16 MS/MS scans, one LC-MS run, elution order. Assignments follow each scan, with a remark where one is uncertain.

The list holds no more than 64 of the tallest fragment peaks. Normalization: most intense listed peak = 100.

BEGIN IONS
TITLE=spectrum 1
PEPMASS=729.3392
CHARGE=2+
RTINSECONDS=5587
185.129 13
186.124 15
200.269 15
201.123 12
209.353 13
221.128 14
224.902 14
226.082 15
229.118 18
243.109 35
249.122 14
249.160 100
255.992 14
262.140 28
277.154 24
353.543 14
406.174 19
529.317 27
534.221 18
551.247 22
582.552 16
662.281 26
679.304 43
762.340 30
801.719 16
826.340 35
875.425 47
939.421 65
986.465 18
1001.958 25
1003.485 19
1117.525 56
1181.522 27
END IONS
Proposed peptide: IYNQLM(ox)QW(diox)ADK 85% or something else 15%
Stretches of unproven order: I1-Y2, N3-Q4, W8-A9, D10-K11
Fragment matches:
- y2, 262.140
- y4, 551.247
- y5, 679.304
- y6, 826.340
- y7, 939.421
- y9, 1181.522
- b2, 277.154
- y4-17, 534.221
- y5-17, 662.281
- y7-64, 875.425
- y8-64, 1003.485
- y9-64, 1117.525
- b6-17, 762.340
- a2, 249.160
- internal-NQ, 243.109
- internal-YNQ, 406.174

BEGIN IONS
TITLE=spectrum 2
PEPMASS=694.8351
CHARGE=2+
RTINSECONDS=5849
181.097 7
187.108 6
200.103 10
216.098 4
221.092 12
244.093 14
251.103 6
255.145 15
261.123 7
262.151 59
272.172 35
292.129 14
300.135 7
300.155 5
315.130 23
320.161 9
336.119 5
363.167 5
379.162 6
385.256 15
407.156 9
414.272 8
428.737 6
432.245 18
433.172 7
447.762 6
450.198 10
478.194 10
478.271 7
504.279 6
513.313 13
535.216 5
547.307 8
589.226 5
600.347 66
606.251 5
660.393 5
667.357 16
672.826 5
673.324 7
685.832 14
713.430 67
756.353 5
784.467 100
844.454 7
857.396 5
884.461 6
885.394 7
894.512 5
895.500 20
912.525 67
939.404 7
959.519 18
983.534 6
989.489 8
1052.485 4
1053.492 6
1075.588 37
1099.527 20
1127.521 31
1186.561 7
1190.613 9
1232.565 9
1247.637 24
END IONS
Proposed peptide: unidentified

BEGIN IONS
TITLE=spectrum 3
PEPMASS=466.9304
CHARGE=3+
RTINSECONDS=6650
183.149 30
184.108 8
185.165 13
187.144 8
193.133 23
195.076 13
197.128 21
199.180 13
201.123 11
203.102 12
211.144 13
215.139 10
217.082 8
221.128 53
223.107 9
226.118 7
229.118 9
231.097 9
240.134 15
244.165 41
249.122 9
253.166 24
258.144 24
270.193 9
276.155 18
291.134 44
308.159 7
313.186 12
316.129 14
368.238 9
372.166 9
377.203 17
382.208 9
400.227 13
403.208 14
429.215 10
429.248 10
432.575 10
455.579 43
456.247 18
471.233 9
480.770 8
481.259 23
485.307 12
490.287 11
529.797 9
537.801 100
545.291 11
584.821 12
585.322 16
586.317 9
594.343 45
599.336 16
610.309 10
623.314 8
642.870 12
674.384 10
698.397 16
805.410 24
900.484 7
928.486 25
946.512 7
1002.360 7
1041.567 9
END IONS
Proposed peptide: NPLLRPW(diox)LTEK 90%
Stretches of unproven order: P6-W7, E10-K11
Fragment matches:
- y2, 276.155
- y3, 377.203
- y4, 490.287
- y6, 805.410
- y6^2, 403.208
- y7^2, 481.259
- y8^2, 537.801
- y9^2, 594.343
- y10^2, 642.870
- y2-18, 258.144
- b2-17, 195.076
- b3-17, 308.159
- a2, 184.108
- internal-PW(diox)L, 429.215

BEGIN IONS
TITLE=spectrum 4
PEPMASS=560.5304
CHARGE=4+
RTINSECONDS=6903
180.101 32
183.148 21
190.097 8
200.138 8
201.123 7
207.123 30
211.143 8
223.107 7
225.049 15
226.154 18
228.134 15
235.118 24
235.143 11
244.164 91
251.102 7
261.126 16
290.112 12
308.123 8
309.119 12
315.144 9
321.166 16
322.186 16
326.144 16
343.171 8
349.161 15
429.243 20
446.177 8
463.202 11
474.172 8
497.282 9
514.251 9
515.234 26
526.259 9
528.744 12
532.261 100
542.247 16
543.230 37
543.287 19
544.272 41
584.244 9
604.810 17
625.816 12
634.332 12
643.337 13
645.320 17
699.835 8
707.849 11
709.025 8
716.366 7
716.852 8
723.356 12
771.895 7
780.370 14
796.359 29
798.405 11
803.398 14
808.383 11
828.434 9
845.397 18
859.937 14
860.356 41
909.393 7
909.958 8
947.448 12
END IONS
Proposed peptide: NGSYVLHRPLFM(ox)YTN(deam)GQPK 85% or something else 15%
Stretches of unproven order: G2-V5, H7-M12, G16-Q17, P18-K19
Fragment matches:
- y2, 244.164
- y4, 429.243
- y5, 544.272
- y6, 645.320
- y7, 808.383
- y13^2, 803.398
- y14^2, 859.937
- y18^3, 709.025
- b12^2, 716.366
- b13^3, 532.261
- y2-18, 226.154
- y9-17^2, 543.230
- b11-17^2, 634.332
- b12-17^2, 707.849
- internal-GSY-18, 290.112
- internal-GSY, 308.123

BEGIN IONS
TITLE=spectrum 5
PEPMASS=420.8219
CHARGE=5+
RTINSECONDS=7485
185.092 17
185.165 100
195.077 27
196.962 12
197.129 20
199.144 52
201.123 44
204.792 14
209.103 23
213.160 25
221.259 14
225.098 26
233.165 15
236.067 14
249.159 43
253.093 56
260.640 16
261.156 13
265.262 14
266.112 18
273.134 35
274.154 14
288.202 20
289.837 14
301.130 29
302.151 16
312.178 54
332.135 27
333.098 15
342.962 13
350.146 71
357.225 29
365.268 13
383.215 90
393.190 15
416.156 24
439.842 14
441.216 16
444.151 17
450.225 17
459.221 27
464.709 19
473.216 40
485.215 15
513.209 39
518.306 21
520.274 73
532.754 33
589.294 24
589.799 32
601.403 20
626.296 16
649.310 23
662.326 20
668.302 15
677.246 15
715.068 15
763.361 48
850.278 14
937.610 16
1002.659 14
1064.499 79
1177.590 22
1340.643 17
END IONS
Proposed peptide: VVVLPDHYIFT(-h2o)ANEHAHR 85% or something else 15%
Stretches of unproven order: V3-H7, T11-A12, H17-R18
Fragment matches:
- y2, 312.178
- y3, 383.215
- y4, 520.274
- y4^2, 260.640
- y5, 649.310
- y6, 763.361
- y8^2, 459.221
- y9, 1064.499
- y9^2, 532.754
- y10, 1177.590
- y10^2, 589.294
- y11, 1340.643
- b2, 199.144
- internal-FT(-h2o)A, 302.151
- internal-PDH, 350.146
- internal-DHY, 416.156
- internal-PDHY, 513.209
- internal-PDHYI, 626.296
- y10^2 iso1, 589.799

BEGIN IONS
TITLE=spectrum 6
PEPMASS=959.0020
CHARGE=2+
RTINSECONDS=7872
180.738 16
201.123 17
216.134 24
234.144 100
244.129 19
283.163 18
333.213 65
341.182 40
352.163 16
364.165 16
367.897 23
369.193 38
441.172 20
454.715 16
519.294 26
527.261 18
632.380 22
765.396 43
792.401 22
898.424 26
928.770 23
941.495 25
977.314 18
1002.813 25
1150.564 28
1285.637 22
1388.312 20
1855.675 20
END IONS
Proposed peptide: ISWPDKQNTVDLWVSK with an M+1 precursor 90%
Stretches of unproven order: I1-S2, P4-D11, S15-K16
Fragment matches:
- y2, 234.144
- y3, 333.213
- y4, 519.294
- y5, 632.380
- y13^2, 765.396
- b2, 201.123
- b13^2, 792.401
- y2-18, 216.134
- b3-18, 369.193
- b9-17^2, 527.261
- internal-DK, 244.129
- internal-PDK, 341.182

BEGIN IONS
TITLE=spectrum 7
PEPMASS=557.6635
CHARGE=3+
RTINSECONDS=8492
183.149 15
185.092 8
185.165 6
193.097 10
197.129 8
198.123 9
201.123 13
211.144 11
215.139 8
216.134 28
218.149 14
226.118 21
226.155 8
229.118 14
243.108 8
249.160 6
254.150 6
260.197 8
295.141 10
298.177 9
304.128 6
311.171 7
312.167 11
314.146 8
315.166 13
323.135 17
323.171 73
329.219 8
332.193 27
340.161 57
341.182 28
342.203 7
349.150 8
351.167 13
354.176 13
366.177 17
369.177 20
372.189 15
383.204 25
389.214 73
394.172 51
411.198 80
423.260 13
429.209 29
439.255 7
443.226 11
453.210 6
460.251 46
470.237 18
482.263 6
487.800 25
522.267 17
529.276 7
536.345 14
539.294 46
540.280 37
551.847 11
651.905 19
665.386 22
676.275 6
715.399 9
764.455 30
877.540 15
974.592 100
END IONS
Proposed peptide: (pyro)-EGTVLSKPIVELYLK 70% or something else 30%
Fragment matches:
- y2, 260.197
- y3, 423.260
- y4, 536.345
- y5, 665.386
- y6, 764.455
- y7, 877.540
- y8, 974.592
- y8^2, 487.800
- y9^2, 551.847
- y11^2, 651.905
- b4, 369.177
- b5, 482.263
- b4-18, 351.167
- b8-17^2, 389.214
- a4, 341.182
- internal-LSK, 329.219
- internal-IVE, 342.203
- internal-PIVE, 439.255
- internal-PIVELY, 715.399

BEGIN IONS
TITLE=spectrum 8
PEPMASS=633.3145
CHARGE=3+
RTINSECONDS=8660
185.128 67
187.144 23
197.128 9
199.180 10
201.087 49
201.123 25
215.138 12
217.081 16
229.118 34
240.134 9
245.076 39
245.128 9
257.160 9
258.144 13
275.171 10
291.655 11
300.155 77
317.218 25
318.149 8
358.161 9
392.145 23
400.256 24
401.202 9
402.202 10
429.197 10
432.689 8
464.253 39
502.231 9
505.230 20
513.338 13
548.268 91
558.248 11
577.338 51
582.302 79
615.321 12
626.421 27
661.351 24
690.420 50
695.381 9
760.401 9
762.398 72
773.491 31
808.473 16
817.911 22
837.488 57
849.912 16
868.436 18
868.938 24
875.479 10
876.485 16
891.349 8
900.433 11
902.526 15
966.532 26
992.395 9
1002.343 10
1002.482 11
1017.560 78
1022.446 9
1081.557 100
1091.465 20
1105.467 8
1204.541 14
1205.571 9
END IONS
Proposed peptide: AEVMAYEDLITLGSEQK with an M+1 precursor 99%
Stretches of unproven order: A1-E2, M4-A5, Y6-L9, G13-E15, Q16-K17
Fragment matches:
- y2, 275.171
- y5, 548.268
- y6, 661.351
- y7, 762.398
- y8, 875.479
- b2, 201.087
- b3, 300.155
- b5, 502.231
- b9, 1022.446
- y2-18, 257.160
- y2-17, 258.144
- b8-18, 891.349
- internal-EDL, 358.161
- y8 iso1, 876.485

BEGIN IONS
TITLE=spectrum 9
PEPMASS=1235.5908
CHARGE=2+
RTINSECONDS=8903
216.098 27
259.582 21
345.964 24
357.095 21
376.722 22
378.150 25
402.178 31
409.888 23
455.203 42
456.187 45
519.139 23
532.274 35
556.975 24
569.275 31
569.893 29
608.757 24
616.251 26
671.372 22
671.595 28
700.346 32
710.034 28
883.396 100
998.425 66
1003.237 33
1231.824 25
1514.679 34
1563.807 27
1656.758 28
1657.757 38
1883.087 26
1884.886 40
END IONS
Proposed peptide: QSWALGGIAASTQTVDGYMNEAAK with an M+1 precursor 90%
Stretches of unproven order: Q1-S2, A4-G7, S11-V15, G17-M19, N20-K24
Fragment matches:
- y5, 532.274
- y8, 883.396
- y9, 998.425
- y14, 1514.679
- y16, 1656.758
- b2, 216.098
- b3, 402.178
- b7, 700.346
- b4-18, 455.203
- b4-17, 456.187
- b5-17, 569.275
- y16 iso1, 1657.757

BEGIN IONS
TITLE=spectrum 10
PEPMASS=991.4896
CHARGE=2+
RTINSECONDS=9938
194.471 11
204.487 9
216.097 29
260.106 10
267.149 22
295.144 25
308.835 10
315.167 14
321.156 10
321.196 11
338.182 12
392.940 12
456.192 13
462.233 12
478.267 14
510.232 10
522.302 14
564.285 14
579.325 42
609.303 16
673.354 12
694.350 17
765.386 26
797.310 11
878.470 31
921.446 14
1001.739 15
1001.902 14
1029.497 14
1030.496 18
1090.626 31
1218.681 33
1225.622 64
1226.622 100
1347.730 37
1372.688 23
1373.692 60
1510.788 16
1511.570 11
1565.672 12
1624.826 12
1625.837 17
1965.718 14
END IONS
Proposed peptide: FFTNVFPVSQYELAYR with an M+1 precursor 65% or FFTNVFPVSQ(deam)YELAYR 15% or something else 20%
Fragment matches under the best match:
- y2, 338.182
- y4, 522.302
- y8, 1029.497
- y10, 1225.622
- y11, 1372.688
- b2, 295.144
- b4, 510.232
- b5, 609.303
- y2-17, 321.156
- a2, 267.149
- internal-TNV, 315.167
- internal-FTNV, 462.233
- y8 iso1, 1030.496
- y10 iso1, 1226.622
- y11 iso1, 1373.692

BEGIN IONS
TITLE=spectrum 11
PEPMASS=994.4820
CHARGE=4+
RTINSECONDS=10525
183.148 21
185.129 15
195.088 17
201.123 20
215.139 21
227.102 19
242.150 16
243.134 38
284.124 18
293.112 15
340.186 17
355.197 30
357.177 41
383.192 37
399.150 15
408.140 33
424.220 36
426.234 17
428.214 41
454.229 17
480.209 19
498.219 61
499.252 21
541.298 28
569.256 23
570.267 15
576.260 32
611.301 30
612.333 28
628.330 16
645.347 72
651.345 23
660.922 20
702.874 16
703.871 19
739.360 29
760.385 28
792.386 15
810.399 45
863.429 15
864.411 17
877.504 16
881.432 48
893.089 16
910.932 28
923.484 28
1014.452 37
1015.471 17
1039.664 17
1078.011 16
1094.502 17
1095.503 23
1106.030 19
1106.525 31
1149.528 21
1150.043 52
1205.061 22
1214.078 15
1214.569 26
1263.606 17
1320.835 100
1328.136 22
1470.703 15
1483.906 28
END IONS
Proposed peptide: LENPGDEPLELIEVQSGGYLGEDDIVRFEDHYGRL with an M+1 precursor 30% or LENPGDEPLELIEVQ(deam)SGGYLGEDDIVRFEDHYGRL 25% or something else 45%
Fragment matches under the best match:
- y5, 645.347
- y11^2, 702.874
- y15^2, 910.932
- y19^2, 1106.030
- b2, 243.134
- b3, 357.177
- b4, 454.229
- b10, 1094.502
- y21-17^2, 1205.061
- a2, 215.139
- a4, 426.234
- internal-EPL, 340.186
- internal-PGDE, 399.150
- b10 iso1, 1095.503
- y19^2 iso1, 1106.525

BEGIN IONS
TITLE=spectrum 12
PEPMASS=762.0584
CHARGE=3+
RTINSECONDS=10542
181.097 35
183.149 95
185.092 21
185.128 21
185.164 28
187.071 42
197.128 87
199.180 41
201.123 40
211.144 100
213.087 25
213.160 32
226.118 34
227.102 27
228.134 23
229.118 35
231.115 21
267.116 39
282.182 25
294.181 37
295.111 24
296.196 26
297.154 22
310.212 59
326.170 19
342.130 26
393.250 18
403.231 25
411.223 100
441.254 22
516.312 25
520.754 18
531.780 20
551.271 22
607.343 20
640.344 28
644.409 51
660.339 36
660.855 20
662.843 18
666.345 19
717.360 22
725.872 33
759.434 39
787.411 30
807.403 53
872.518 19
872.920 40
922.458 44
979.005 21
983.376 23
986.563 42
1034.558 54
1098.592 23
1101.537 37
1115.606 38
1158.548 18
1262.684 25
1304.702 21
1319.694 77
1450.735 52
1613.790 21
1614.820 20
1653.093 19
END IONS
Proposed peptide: AGTPLVMYMGFENLDKIVER with an M+1 precursor 99%
Stretches of unproven order: A1-P4, V18-R20
Fragment matches:
- y3, 403.231
- y4, 516.312
- y5, 644.409
- y6, 759.434
- y7, 872.518
- y8, 986.563
- y9, 1115.606
- y10, 1262.684
- y11, 1319.694
- y12, 1450.735
- y12^2, 725.872
- y13, 1613.790
- y13^2, 807.403
- y14^2, 872.920
- y15^2, 922.458
- y16^2, 979.005
- y12-17^2, 717.360
- internal-PLV, 310.212
- internal-PLVM, 441.254

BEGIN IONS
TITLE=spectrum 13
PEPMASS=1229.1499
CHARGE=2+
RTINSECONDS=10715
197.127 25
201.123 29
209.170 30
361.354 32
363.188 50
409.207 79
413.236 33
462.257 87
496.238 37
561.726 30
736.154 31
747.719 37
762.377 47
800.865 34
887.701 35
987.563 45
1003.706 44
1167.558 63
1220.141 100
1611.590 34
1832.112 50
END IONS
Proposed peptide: QPTVSDLADKEWVALEVIVSEK with an M+1 precursor 60% or something else 40%
Fragment matches:
- y3, 363.188
- y4, 462.257
- y9, 987.563
- b4-17, 409.207
- b5-17, 496.238
- b11-17, 1167.558
- b14-17^2, 762.377
- p-17^2, 1220.141
- internal-TV, 201.123
- internal-VALE, 413.236

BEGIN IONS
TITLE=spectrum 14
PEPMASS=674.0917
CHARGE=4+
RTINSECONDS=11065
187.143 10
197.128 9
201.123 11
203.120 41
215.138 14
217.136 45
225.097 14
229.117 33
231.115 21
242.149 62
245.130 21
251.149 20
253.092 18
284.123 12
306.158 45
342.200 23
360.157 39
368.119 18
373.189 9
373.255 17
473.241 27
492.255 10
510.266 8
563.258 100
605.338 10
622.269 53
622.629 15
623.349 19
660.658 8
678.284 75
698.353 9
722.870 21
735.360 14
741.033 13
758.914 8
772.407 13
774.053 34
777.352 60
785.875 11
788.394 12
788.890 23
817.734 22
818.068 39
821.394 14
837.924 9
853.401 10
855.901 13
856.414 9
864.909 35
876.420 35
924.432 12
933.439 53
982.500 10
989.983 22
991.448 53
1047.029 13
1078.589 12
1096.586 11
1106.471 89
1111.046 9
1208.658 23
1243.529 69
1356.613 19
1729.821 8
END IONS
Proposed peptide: GAIMVELLHSATLIHDDVVDGAEMR with an M+1 precursor 99%
Stretches of unproven order: G1-I3, E6-L7, T12-L13, G21-E23, M24-R25
Fragment matches:
- y2, 306.158
- y5, 563.258
- y6, 678.284
- y7, 777.352
- y8, 876.420
- y9, 991.448
- y10, 1106.471
- y11, 1243.529
- y11^2, 622.269
- y12, 1356.613
- y14^2, 785.875
- y15^2, 821.394
- y16^2, 864.909
- y17^2, 933.439
- y17^3, 622.629
- y18^2, 989.983
- y20^2, 1111.046
- y20^3, 741.033
- y21^3, 774.053
- y22^3, 817.734
- b3, 242.149
- b4, 373.189
- y16-18^2, 855.901
- y17-18^2, 924.432
- internal-TL-28, 187.143
- internal-TL-18, 197.128
- internal-VE-28, 201.123
- internal-MV-28, 203.120
- internal-TL, 215.138
- internal-IM-28, 217.136
- internal-HS, 225.097
- internal-VE, 229.117
- internal-MV, 231.115
- internal-IM, 245.130
- internal-LH, 251.149
- internal-HD, 253.092
- internal-VEL, 342.200
- internal-MVE, 360.157
- internal-HDD, 368.119
- internal-IMVE, 473.241
- y22^3 iso1, 818.068

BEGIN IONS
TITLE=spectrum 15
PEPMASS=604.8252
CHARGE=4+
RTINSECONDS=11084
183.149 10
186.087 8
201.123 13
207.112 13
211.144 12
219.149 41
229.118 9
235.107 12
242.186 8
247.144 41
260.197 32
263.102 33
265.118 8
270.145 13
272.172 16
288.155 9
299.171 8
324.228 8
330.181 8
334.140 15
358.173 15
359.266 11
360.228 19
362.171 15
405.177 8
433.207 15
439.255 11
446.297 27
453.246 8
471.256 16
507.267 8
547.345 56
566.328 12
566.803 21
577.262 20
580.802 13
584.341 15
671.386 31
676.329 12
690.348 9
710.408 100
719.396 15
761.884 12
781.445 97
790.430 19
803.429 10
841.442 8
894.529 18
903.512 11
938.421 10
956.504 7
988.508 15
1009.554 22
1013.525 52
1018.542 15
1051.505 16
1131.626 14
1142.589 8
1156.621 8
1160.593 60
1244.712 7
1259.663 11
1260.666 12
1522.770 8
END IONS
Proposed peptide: TAGQLLKDEGFVFDLAYTSVLK with an M+1 precursor 99%
Stretches of unproven order: T1-Q4, K7-E9, L21-K22
Fragment matches:
- y2, 260.197
- y3, 359.266
- y4, 446.297
- y5, 547.345
- y6, 710.408
- y7, 781.445
- y8, 894.529
- y9, 1009.554
- y10, 1156.621
- b4, 358.173
- b5, 471.256
- b6, 584.341
- b9, 956.504
- b10, 1013.525
- b10^2, 507.267
- b11, 1160.593
- b11^2, 580.802
- b12, 1259.663
- y2-18, 242.186
- y8-17^2, 439.255
- b5-18, 453.246
- b6-18, 566.328
- b11-18, 1142.589
- internal-GQ, 186.087
- internal-DL-28, 201.123
- internal-AY-28, 207.112
- internal-FV-28, 219.149
- internal-DL, 229.118
- internal-AY, 235.107
- internal-FV, 247.144
- internal-FD, 263.102
- internal-YT, 265.118
- internal-TSV-18, 270.145
- internal-TSV, 288.155
- internal-GQL, 299.171
- internal-EGF, 334.140
- internal-VFD, 362.171
- internal-EGFV, 433.207
- b12 iso1, 1260.666

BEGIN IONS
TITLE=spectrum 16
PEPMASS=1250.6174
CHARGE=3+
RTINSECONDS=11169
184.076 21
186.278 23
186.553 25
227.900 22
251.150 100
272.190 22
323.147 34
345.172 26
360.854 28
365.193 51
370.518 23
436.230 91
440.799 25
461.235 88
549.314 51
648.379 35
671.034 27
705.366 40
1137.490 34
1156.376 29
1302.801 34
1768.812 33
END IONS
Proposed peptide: IHNAIVTSGDLEYEGSITIDKELLDMADMIANEK with an M+1 precursor 60% or something else 40%
Fragment matches:
- y4, 461.235
- y6, 705.366
- y10, 1137.490
- b2, 251.150
- b3, 365.193
- b4, 436.230
- b5, 549.314
- b6, 648.379
- internal-HNA, 323.147

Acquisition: The sample is from Chlorobaculum tepidum TLS. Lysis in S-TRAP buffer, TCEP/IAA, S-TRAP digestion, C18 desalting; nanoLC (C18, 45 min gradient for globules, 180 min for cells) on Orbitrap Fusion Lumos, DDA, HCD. Conditions of this sample: material: whole cell lysate; time: 20 hours post incubation. The proteins were cleaved with trypsin. Fragmented using HCD.